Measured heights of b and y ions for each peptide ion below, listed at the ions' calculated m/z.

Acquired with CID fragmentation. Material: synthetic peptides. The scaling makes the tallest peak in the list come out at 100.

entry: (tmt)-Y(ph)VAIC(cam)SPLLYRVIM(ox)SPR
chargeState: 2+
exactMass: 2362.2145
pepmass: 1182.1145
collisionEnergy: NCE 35
Mz: [473.200,643.305,756.389,874.493,896.484,916.420,946.018,1037.556,1046.532,1095.059,1150.640,1213.589,1326.673,1360.777,1447.809,1607.840,1744.906,1857.990]
y: [2,1,3,1,1,2,2,2,1,2,100,1,2,3,1,2,2,2]
assignment: ["b(1)","b(3)","b(4)","y(7)","y(15)^2+","b(5)","y(16)^2+","y(8)","b(15)^2+","b(16)^2+","y(9)","b(8)","b(9)","y(11)","y(12)","y(13)","b(12)","b(13)"]

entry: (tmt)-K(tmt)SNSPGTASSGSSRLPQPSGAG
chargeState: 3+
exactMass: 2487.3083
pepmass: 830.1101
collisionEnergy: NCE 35
Mz: [337.734,388.183,394.755,438.271,441.743,485.259,486.798,515.308,528.775,557.286,565.832,587.428,601.351,613.294,644.318,644.867,674.460,679.837,688.383,716.893,726.378,730.360,758.871,760.409,788.503,803.925,807.398,850.914,875.535,882.479,907.935,938.518,951.451,969.511,972.588,987.044,1029.609,1051.074,1056.543,1099.600,1113.565,1143.116,1171.627,1200.597,1201.694,1287.629,1288.726,1358.666,1459.714,1613.788]
y: [2,19,5,9,1,1,1,8,1,5,14,12,28,11,4,14,8,12,13,10,9,7,6,15,12,8,17,1,11,28,3,32,3,5,1,4,3,100,7,1,17,3,2,12,9,12,10,4,1,3]
assignment: ["b(2)^2+","y(5)","b(3)^2+","b(4)^2+","y(9)^2+","y(10)^2+","b(5)^2+","b(6)^2+","y(11)^2+","y(12)^2+","b(7)^2+","b(1)","b(8)^2+","y(7)","y(14)^2+","b(9)^2+","b(2)","y(15)^2+","b(10)^2+","b(11)^2+","y(8)","y(16)^2+","y(17)^2+","b(12)^2+","b(3)","b(13)^2+","y(18)^2+","y(19)^2+","b(4)","y(9)","y(20)^2+","b(15)^2+","y(21)^2+","y(10)","b(5)","b(16)^2+","b(6)","b(17)^2+","y(11)","b(18)^2+","y(12)","b(19)^2+","b(20)^2+","y(13)","b(8)","y(14)","b(9)","y(15)","y(16)","y(18)"]

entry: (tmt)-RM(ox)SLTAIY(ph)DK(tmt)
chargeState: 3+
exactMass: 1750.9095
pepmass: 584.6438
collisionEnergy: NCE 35
Mz: [193.639,267.157,310.673,367.215,367.670,376.276,386.271,417.739,424.212,453.257,459.730,491.303,510.254,566.796,631.314,688.828,733.423,734.332,834.471,847.416,905.508,918.453,1019.501,1132.585]
y: [4,2,10,12,6,74,32,63,17,100,11,26,60,11,10,55,11,61,2,64,4,43,17,1]
assignment: ["b(1)^2+","b(2)^2+","b(3)^2+","b(4)^2+","y(3)^2+","y(1)","b(1)","b(5)^2+","y(4)^2+","b(6)^2+","y(5)^2+","y(2)","y(6)^2+","y(7)^2+","b(8)^2+","b(9)^2+","b(4)","y(3)","b(5)","y(4)","b(6)","y(5)","y(6)","y(7)"]

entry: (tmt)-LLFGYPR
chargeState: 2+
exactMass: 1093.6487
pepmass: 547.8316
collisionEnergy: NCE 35
Mz: [175.119,272.172,343.254,435.235,456.338,492.257,603.407,639.325,660.428,752.409,823.492,920.544]
y: [2,3,11,10,10,100,5,9,11,16,25,2]
assignment: ["y(1)","y(2)","b(1)","y(3)","b(2)","y(4)","b(3)","y(5)","b(4)","y(6)","b(5)","b(6)"]

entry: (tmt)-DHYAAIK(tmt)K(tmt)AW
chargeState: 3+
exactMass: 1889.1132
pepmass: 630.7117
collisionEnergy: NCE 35
Mz: [205.097,323.163,345.197,358.682,394.200,450.742,482.256,495.829,552.371,587.889,623.408,633.392,645.319,704.939,716.357,773.469,787.394,808.000,843.519,900.478,990.650,1103.734,1174.771,1245.808]
y: [2,2,36,5,4,1,16,7,14,19,10,3,17,37,16,100,17,1,25,6,7,5,3,2]
assignment: ["y(1)","b(3)^2+","b(1)","b(4)^2+","b(5)^2+","b(6)^2+","b(2)","y(4)^2+","y(5)^2+","y(6)^2+","y(7)^2+","y(3)","b(3)","y(8)^2+","b(4)","y(9)^2+","b(5)","b(8)^2+","b(9)^2+","b(6)","y(4)","y(5)","y(6)","y(7)"]

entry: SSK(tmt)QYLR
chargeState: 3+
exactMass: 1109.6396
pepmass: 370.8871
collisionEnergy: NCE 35
Mz: [175.119,266.668,288.203,290.166,330.698,412.229,451.266,468.771,512.311,532.329,579.325]
y: [23,8,34,21,38,26,53,100,10,14,29]
assignment: ["y(1)","b(3)^2+","y(2)","y(4)^2+","b(4)^2+","b(5)^2+","y(3)","b(6)^2+","y(6)^2+","b(3)","y(4)"]

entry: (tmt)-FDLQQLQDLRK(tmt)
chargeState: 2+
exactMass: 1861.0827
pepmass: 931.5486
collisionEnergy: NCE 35
Mz: [376.276,377.239,492.266,532.377,565.348,605.350,629.377,645.461,685.919,733.408,743.433,743.914,760.488,861.467,888.546,974.551,1001.630,1102.609,1129.689,1217.636,1257.748,1330.720,1370.832,1485.859,1486.822]
y: [16,6,24,5,1,9,4,100,23,13,6,10,6,13,10,7,6,5,6,68,4,2,11,2,10]
assignment: ["y(1)","b(1)","b(2)","y(2)","y(7)^2+","b(3)","y(8)^2+","y(3)","y(9)^2+","b(4)","y(10)^2+","b(10)^2+","y(4)","b(5)","y(5)","b(6)","y(6)","b(7)","y(7)","b(8)","y(8)","b(9)","y(9)","y(10)","b(10)"]

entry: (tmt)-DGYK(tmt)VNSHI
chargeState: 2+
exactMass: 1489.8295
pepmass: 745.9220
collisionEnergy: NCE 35
Mz: [269.161,345.197,356.193,402.219,461.774,470.236,511.308,545.316,565.282,568.329,569.304,573.827,611.845,680.375,922.540,926.562,1021.608,1089.625,1135.651,1146.647,1222.683]
y: [4,19,2,1,2,3,4,1,5,19,3,8,17,100,4,4,7,2,7,23,5]
assignment: ["y(2)","b(1)","y(3)","b(2)","b(4)^2+","y(4)","b(5)^2+","y(7)^2+","b(3)","b(6)^2+","y(5)","y(8)^2+","b(7)^2+","b(8)^2+","b(4)","y(6)","b(5)","y(7)","b(6)","y(8)","b(7)"]

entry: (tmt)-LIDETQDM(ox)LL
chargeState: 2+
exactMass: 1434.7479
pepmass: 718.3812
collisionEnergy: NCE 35
Mz: [245.186,343.254,392.221,456.338,507.248,571.365,635.307,700.408,736.355,801.456,865.397,929.514,980.424,1044.541,1093.508,1191.576]
y: [10,6,3,16,23,19,19,100,13,13,3,58,6,13,3,42]
assignment: ["y(2)","b(1)","y(3)","b(2)","y(4)","b(3)","y(5)","b(4)","y(6)","b(5)","y(7)","b(6)","y(8)","b(7)","y(9)","b(8)"]